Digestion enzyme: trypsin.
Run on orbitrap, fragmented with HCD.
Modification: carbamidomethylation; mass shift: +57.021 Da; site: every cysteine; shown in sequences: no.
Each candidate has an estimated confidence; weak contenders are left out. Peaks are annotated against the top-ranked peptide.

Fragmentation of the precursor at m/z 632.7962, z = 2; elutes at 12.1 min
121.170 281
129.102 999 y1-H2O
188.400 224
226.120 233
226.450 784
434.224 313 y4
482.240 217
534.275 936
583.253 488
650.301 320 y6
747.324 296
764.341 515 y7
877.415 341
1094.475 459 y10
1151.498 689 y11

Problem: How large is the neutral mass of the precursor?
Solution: Applying (m/z − 1.00728) × 2 yields 1263.578 Da.

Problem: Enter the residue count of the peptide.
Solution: Length: 12 residues.

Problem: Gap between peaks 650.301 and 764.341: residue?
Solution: The observed gap, 114.040, agrees with the residue mass of asparagine (N), 114.043.

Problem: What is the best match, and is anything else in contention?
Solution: LGGCLNSESAEK [secure]